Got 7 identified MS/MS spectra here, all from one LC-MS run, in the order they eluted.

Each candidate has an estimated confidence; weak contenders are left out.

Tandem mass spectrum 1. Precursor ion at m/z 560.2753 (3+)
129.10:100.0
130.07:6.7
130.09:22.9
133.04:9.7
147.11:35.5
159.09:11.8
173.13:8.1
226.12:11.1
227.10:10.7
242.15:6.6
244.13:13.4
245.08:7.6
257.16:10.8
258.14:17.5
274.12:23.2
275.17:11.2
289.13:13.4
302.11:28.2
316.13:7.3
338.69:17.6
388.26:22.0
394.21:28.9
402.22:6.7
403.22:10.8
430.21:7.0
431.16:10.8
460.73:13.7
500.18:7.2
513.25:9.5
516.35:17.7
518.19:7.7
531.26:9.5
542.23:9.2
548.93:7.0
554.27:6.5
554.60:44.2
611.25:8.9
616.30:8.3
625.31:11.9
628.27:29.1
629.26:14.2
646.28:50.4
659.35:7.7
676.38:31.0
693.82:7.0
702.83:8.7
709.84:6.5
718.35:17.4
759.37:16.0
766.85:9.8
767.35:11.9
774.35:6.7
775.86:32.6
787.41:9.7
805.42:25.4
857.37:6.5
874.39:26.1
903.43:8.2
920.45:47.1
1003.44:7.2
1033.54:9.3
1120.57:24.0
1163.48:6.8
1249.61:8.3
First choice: KDWESLDEC[Carbamidomethyl]KLQK (prob. 99%)
Modifications: carbamidomethylation on C9
Calculated mass: 1677.8032 Da
Mass error: +0.5 ppm
Matched intensity: 93%
Fragment ions:
m/z 129.10: y1-H2O
m/z 130.09: y1-NH3
m/z 133.04: immonium C(cam)
m/z 147.11: y1
m/z 159.09: immonium W
m/z 226.12: b2-H2O
m/z 227.10: b2-NH3
m/z 242.15: internal-LQ
m/z 244.13: b2
m/z 245.08: internal-DE
m/z 257.16: y2-H2O
m/z 258.14: y2-NH3
m/z 274.12: internal-DW-CO
m/z 275.17: y2
m/z 289.13: internal-C[Carbamidomethyl]K
m/z 302.11: internal-DW
m/z 316.13: internal-WE
m/z 338.69: y5(2+)
m/z 388.26: y3
m/z 394.21: y6-H2O(2+)
m/z 402.22: a3
m/z 403.22: y6(2+)
m/z 430.21: b3
m/z 431.16: internal-DWE
m/z 460.73: y7(2+)
m/z 516.35: y4
m/z 518.19: internal-DWES
m/z 531.26: internal-EC[Carbamidomethyl]KL
m/z 542.23: b4-NH3
m/z 554.27: p-H2O(3+)
m/z 554.60: p-NH3(3+)
m/z 616.30: y10-H2O(2+)
m/z 625.31: y10(2+)
m/z 628.27: b5-H2O
m/z 646.28: b5
m/z 659.35: y5-NH3
m/z 676.38: y5
m/z 693.82: b11-H2O(2+)
m/z 702.83: b11(2+)
m/z 709.84: y11-NH3(2+)
m/z 718.35: y11(2+)
m/z 759.37: b6
m/z 766.85: b12(2+)
m/z 767.35: y12-NH3(2+)
m/z 775.86: y12(2+)
m/z 787.41: y6-H2O
m/z 805.42: y6
m/z 857.37: b7-NH3
m/z 874.39: b7
m/z 920.45: y7
m/z 1003.44: b8
m/z 1033.54: y8
m/z 1120.57: y9
m/z 1163.48: b9
m/z 1249.61: y10

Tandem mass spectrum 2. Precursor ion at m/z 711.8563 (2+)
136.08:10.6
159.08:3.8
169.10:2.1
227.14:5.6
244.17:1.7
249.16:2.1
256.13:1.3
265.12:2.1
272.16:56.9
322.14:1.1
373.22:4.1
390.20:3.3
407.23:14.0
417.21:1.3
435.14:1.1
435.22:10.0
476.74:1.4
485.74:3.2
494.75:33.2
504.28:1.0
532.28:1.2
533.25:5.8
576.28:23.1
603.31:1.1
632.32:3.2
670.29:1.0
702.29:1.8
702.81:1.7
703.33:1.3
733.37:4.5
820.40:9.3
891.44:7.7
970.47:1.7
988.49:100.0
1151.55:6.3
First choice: TGLYPASTVC[Carbamidomethyl]PTR (prob. 99%)
Modifications: carbamidomethylation on C10
Calculated mass: 1421.6973 Da
Mass error: +0.5 ppm
Matched intensity: 93%
Fragment ions:
m/z 136.08: immonium Y
m/z 159.08: b2
m/z 169.10: internal-PA
m/z 244.17: a3
m/z 256.13: internal-PAS
m/z 272.16: b3
m/z 373.22: y3
m/z 407.23: a4
m/z 417.21: b4-H2O
m/z 435.22: b4
m/z 485.74: y9-H2O(2+)
m/z 494.75: y9(2+)
m/z 504.28: a5
m/z 532.28: b5
m/z 533.25: y4
m/z 576.28: y10(2+)
m/z 603.31: b6
m/z 632.32: y5
m/z 733.37: y6
m/z 820.40: y7
m/z 891.44: y8
m/z 970.47: y9-H2O
m/z 988.49: y9
m/z 1151.55: y10

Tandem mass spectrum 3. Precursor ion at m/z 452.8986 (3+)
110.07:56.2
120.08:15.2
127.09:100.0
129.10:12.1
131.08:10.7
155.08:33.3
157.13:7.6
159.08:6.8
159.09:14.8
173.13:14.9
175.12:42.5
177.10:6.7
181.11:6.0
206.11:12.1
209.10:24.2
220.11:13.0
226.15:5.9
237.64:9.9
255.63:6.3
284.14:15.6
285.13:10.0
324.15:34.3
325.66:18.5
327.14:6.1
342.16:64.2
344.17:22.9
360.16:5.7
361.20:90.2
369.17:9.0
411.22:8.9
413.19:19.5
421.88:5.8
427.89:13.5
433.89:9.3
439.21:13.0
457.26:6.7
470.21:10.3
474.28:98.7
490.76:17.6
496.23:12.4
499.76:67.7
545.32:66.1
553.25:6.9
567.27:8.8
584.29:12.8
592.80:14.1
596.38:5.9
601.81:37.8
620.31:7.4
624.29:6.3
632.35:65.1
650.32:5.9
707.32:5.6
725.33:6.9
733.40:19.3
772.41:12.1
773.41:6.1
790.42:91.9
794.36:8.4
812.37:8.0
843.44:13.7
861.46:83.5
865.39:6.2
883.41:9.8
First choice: GPGFHAGTSALWR (prob. 99%)
Modifications: none
Calculated mass: 1355.6735 Da
Mass error: +0.4 ppm
Matched intensity: 84%
Fragment ions:
m/z 110.07: immonium H
m/z 120.08: immonium F
m/z 127.09: a2
m/z 131.08: internal-GT-CO
m/z 155.08: b2
m/z 159.08: internal-GT
m/z 159.09: immonium W
m/z 175.12: y1
m/z 181.11: internal-HA-CO
m/z 209.10: internal-HA
m/z 237.64: y3(2+)
m/z 284.14: b6(2+)
m/z 285.13: internal-FH
m/z 342.16: internal-GFH
m/z 344.17: y2-NH3
m/z 361.20: y2
m/z 413.19: internal-GFHA
m/z 433.89: y12(3+)
m/z 439.21: internal-PGFH
m/z 457.26: y3-NH3
m/z 474.28: y3
m/z 490.76: y9-H2O(2+)
m/z 496.23: b5
m/z 499.76: y9(2+)
m/z 545.32: y4
m/z 567.27: b6
m/z 592.80: y11-H2O(2+)
m/z 601.81: y11(2+)
m/z 624.29: b7
m/z 632.35: y5
m/z 707.32: b8-H2O
m/z 725.33: b8
m/z 733.40: y6
m/z 772.41: y7-H2O
m/z 790.42: y7
m/z 794.36: b9-H2O
m/z 812.37: b9
m/z 843.44: y8-H2O
m/z 861.46: y8
m/z 865.39: b10-H2O
m/z 883.41: b10

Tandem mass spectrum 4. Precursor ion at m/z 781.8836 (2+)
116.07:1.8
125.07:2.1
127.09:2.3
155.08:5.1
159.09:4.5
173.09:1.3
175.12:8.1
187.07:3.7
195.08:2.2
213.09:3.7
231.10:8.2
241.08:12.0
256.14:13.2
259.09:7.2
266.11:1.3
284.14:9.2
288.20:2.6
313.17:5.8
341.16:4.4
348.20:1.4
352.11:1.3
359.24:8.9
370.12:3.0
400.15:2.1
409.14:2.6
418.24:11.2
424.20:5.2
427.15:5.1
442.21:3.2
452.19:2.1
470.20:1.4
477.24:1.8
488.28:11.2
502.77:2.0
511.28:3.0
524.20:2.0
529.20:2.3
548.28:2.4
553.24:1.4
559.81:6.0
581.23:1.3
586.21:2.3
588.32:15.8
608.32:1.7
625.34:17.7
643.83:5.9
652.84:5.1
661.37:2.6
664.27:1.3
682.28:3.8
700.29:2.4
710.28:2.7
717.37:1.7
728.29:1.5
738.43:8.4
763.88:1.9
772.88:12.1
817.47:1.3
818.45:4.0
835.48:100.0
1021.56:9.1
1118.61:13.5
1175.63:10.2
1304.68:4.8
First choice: EEEGPWPLHEALR (prob. 99%)
Modifications: none
Calculated mass: 1561.7525 Da
Mass error: +0.1 ppm
Matched intensity: 88%
Fragment ions:
m/z 127.09: internal-GP-CO
m/z 155.08: internal-GP
m/z 159.09: immonium W
m/z 175.12: y1
m/z 187.07: internal-EG
m/z 231.10: a2
m/z 241.08: b2-H2O
m/z 256.14: internal-PW-CO
m/z 259.09: b2
m/z 284.14: internal-PW
m/z 288.20: y2
m/z 341.16: internal-GPW
m/z 348.20: internal-PLH
m/z 359.24: y3
m/z 370.12: b3-H2O
m/z 418.24: y7(2+)
m/z 427.15: b4-H2O
m/z 470.20: internal-EGPW
m/z 477.24: internal-PLHE
m/z 488.28: y4
m/z 502.77: y8-NH3(2+)
m/z 511.28: y8(2+)
m/z 524.20: b5-H2O
m/z 548.28: internal-PLHEA
m/z 559.81: y9(2+)
m/z 588.32: y10(2+)
m/z 608.32: y5-NH3
m/z 625.34: y5
m/z 643.83: y11-H2O(2+)
m/z 652.84: y11(2+)
m/z 661.37: internal-PLHEAL
m/z 700.29: a6
m/z 710.28: b6-H2O
m/z 717.37: y12(2+)
m/z 728.29: b6
m/z 738.43: y6
m/z 772.88: p-H2O(2+)
m/z 817.47: y7-H2O
m/z 818.45: y7-NH3
m/z 835.48: y7
m/z 1021.56: y8
m/z 1118.61: y9
m/z 1175.63: y10
m/z 1304.68: y11

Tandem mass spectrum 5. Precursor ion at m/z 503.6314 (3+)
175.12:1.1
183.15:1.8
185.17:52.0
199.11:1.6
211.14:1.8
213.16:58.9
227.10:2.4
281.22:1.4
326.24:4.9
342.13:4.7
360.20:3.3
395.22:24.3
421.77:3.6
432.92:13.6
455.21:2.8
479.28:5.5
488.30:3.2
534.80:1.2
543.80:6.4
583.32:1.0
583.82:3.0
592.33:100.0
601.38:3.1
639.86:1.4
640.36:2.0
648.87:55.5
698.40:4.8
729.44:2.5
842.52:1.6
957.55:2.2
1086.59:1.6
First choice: IVLPEDLQLKNAR (prob. 99%)
Modifications: none
Calculated mass: 1507.8722 Da
Mass error: +0.1 ppm
Matched intensity: 100%
Fragment ions:
m/z 175.12: y1
m/z 183.15: internal-LP-CO
m/z 185.17: a2
m/z 199.11: internal-PE-CO
m/z 211.14: internal-LP
m/z 213.16: b2
m/z 227.10: internal-PE
m/z 326.24: b3
m/z 342.13: internal-PED
m/z 360.20: y3
m/z 395.22: y10(3+)
m/z 421.77: y7(2+)
m/z 432.92: y11(3+)
m/z 455.21: internal-LPED
m/z 479.28: y8(2+)
m/z 488.30: y4
m/z 534.80: y9-H2O(2+)
m/z 543.80: y9(2+)
m/z 583.32: y10-H2O(2+)
m/z 583.82: y10-NH3(2+)
m/z 592.33: y10(2+)
m/z 601.38: y5
m/z 639.86: y11-H2O(2+)
m/z 640.36: y11-NH3(2+)
m/z 648.87: y11(2+)
m/z 698.40: y12(2+)
m/z 729.44: y6
m/z 842.52: y7
m/z 957.55: y8
m/z 1086.59: y9

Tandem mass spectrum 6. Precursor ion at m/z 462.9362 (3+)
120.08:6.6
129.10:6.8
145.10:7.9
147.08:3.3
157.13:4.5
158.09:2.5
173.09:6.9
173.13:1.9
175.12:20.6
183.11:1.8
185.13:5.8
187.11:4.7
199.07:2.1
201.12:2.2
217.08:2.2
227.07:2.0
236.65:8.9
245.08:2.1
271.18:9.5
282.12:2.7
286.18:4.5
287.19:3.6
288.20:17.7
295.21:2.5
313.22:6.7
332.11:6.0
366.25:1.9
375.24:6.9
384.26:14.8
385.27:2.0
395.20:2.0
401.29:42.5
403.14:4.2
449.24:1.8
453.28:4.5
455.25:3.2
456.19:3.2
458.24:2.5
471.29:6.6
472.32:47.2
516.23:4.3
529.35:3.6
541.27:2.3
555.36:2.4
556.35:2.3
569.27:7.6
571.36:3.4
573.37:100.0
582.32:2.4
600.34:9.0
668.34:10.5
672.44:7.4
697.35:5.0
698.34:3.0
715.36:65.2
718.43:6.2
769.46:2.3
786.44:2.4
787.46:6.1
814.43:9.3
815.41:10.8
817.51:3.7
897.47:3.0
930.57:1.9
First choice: KALASEDVTALLR (prob. 99%)
Modifications: none
Calculated mass: 1385.7878 Da
Mass error: -0.8 ppm
Matched intensity: 81%
Fragment ions:
m/z 145.10: internal-TA-CO
m/z 157.13: internal-AL-CO
m/z 158.09: y1-NH3
m/z 173.09: internal-TA
m/z 173.13: internal-VT-CO
m/z 175.12: y1
m/z 183.11: b2-NH3
m/z 185.13: internal-AL
m/z 199.07: internal-SE-H2O
m/z 201.12: internal-VT
m/z 217.08: internal-SE
m/z 227.07: internal-ED-H2O
m/z 245.08: internal-ED
m/z 271.18: y2-NH3
m/z 286.18: internal-TAL
m/z 287.19: y5(2+)
m/z 288.20: y2
m/z 295.21: b3-H2O
m/z 313.22: b3
m/z 332.11: internal-SED
m/z 366.25: b4-H2O
m/z 384.26: b4
m/z 401.29: y3
m/z 403.14: internal-ASED
m/z 449.24: b9-H2O(2+)
m/z 453.28: b5-H2O
m/z 458.24: b9(2+)
m/z 471.29: b5
m/z 472.32: y4
m/z 555.36: y5-H2O
m/z 556.35: y5-NH3
m/z 573.37: y5
m/z 582.32: b6-H2O
m/z 600.34: b6
m/z 672.44: y6
m/z 697.35: b7-H2O
m/z 698.34: b7-NH3
m/z 715.36: b7
m/z 769.46: y7-H2O
m/z 786.44: a8
m/z 787.46: y7
m/z 814.43: b8
m/z 897.47: b9-H2O
Likely interfering peptide: SSGSHLVFVPSLR (3+), giving y3 375.24, b5 456.19, b6 569.27, y5 571.36, b7 668.34, y6 718.43, y8 930.57

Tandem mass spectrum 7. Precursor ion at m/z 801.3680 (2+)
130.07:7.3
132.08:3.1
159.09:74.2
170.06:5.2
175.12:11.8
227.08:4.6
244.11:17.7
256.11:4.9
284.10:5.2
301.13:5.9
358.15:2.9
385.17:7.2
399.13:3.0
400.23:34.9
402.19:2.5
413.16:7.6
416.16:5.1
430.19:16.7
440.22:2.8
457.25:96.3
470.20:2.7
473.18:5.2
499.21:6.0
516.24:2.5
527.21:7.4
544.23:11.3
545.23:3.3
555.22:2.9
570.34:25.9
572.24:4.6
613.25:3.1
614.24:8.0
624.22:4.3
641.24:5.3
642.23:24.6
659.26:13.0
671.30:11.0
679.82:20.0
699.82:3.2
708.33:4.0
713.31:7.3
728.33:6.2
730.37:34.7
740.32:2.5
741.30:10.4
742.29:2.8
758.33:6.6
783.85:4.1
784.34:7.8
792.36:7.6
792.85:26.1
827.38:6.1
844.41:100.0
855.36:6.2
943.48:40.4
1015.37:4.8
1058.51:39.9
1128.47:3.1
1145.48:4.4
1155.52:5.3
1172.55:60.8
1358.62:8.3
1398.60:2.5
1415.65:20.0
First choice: WGWNDVNC[Carbamidomethyl]LGPQR (prob. 99%)
Modifications: carbamidomethylation on C8
Calculated mass: 1600.7205 Da
Mass error: +0.6 ppm
Matched intensity: 86%
Fragment ions:
m/z 159.09: immonium W
m/z 175.12: y1
m/z 244.11: b2
m/z 301.13: internal-WN
m/z 358.15: internal-GWN
m/z 400.23: y3
m/z 402.19: a3
m/z 416.16: internal-WND
m/z 430.19: b3
m/z 440.22: y4-NH3
m/z 457.25: y4
m/z 473.18: internal-GWND
m/z 516.24: a4
m/z 527.21: b4-NH3
m/z 544.23: b4
m/z 570.34: y5
m/z 641.24: b5-H2O
m/z 642.23: b5-NH3
m/z 659.26: b5
m/z 671.30: y11-NH3(2+)
m/z 679.82: y11(2+)
m/z 699.82: y12-NH3(2+)
m/z 708.33: y12(2+)
m/z 730.37: y6
m/z 740.32: b6-H2O
m/z 741.30: b6-NH3
m/z 758.33: b6
m/z 792.36: p-H2O(2+)
m/z 792.85: p-NH3(2+)
m/z 827.38: y7-NH3
m/z 844.41: y7
m/z 943.48: y8
m/z 1015.37: b8-NH3
m/z 1058.51: y9
m/z 1145.48: b9
m/z 1155.52: y10-NH3
m/z 1172.55: y10
m/z 1358.62: y11
m/z 1415.65: y12

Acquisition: Recorded for this sample: run type: standard. Method used for fragmentation: HCD. Origin: chemical peptide synthesis.